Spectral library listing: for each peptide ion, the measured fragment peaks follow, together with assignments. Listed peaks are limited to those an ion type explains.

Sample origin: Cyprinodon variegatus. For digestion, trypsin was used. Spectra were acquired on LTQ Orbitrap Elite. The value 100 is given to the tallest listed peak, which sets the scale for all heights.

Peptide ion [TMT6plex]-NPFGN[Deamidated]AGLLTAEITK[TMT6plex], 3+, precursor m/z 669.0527
-----
Masse 230.170, Int. 80 <cleaved tag>
Masse 344.213, Int. 62 <b(1)>
Masse 376.276, Int. 50 <y(1)>
Masse 477.324, Int. 54 <y(2)>
Masse 588.333, Int. 30 <b(3)>
Masse 590.408, Int. 33 <y(3)>
Masse 645.355, Int. 31 <b(4)>
Masse 760.379, Int. 53 <b(5)>
Masse 831.418, Int. 32 <b(6)>
Masse 888.437, Int. 100 <b(7)>
-----
Reliability: almost certain, 99%

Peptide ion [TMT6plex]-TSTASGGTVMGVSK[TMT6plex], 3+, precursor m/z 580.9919
-----
Masse 104.053, Int. 7 <imm(M)>
Masse 230.170, Int. 100 <cleaved tag>
Masse 376.276, Int. 65 <y(1)>
Masse 418.252, Int. 10 <b(2)>
Masse 463.308, Int. 56 <y(2)>
Masse 519.297, Int. 15 <b(3)>
Masse 562.341, Int. 7 <a(4)>
Masse 562.377, Int. 12 <y(3)>
Masse 590.336, Int. 25 <b(4)>
Masse 619.398, Int. 48 <y(4)>
Masse 677.367, Int. 15 <b(5)>
Masse 734.386, Int. 8 <b(6)>
Masse 750.436, Int. 21 <y(5)>
Masse 791.409, Int. 42 <b(7)>
Masse 864.461, Int. 22 <a(8)>
Masse 874.444, Int. 19 <b(8)-H2O>
Masse 892.457, Int. 31 <b(8)>
-----
Reliability: almost certain, 99%

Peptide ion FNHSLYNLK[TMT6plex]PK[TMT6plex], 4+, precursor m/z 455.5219
-----
Masse 110.071, Int. 14 <imm(H)>
Masse 120.081, Int. 12 <imm(F)>
Masse 136.076, Int. 55 <imm(Y)>
Masse 207.088, Int. 3 <internal HS-H2O>
Masse 224.114, Int. 2 <internal NH-CO>
Masse 225.098, Int. 6 <internal HS>
Masse 230.170, Int. 100 <cleaved tag>
Masse 252.109, Int. 6 <internal NH>
Masse 278.114, Int. 3 <internal YN>
Masse 321.130, Int. 2 <internal NHS-H2O>
Masse 339.141, Int. 3 <internal NHS>
Masse 376.276, Int. 26 <y(1)>
Masse 382.151, Int. 4 <b(3)-NH3>
Masse 399.177, Int. 14 <b(3)>
Masse 458.215, Int. 2 <a(4)>
Masse 468.199, Int. 8 <b(4)-H2O>
Masse 469.179, Int. 3 <b(4)-NH3>
Masse 471.349, Int. 2 <internal LK[TMT6plex]>
Masse 473.329, Int. 82 <y(2)>
Masse 486.209, Int. 13 <b(4)>
Masse 571.299, Int. 11 <a(5)>
Masse 581.283, Int. 8 <b(5)-H2O>
Masse 585.392, Int. 3 <internal NLK[TMT6plex]>
Masse 599.293, Int. 7 <b(5)>
Masse 734.360, Int. 6 <a(6)>
Masse 762.357, Int. 4 <b(6)>
Masse 830.586, Int. 21 <y(3)>
Masse 876.395, Int. 2 <b(7)>
Masse 943.672, Int. 9 <y(4)>
Masse 1040.687, Int. 2 <y(5)-NH3>
Masse 1057.712, Int. 7 <y(5)>
-----
Reliability: almost certain, 99%

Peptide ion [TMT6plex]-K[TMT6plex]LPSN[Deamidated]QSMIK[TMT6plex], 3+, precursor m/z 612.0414
-----
Masse 230.170, Int. 100 <cleaved tag>
Masse 294.219, Int. 12 <b(1) 2+>
Masse 350.760, Int. 10 <b(2) 2+>
Masse 376.276, Int. 31 <y(1)>
Masse 489.361, Int. 13 <y(2)>
Masse 559.432, Int. 19 <a(1)>
Masse 564.347, Int. 7 <b(6) 2+>
Masse 587.429, Int. 9 <b(1)>
Masse 598.853, Int. 5 <b(7)-H2O 2+>
Masse 620.399, Int. 8 <y(3)>
Masse 672.519, Int. 18 <a(2)>
Masse 707.432, Int. 11 <y(4)>
Masse 835.489, Int. 8 <y(5)>
Masse 950.527, Int. 5 <y(6)>
Masse 999.623, Int. 50 <b(5)>
Masse 1134.600, Int. 10 <y(8)>
-----
Reliability: almost certain, 99%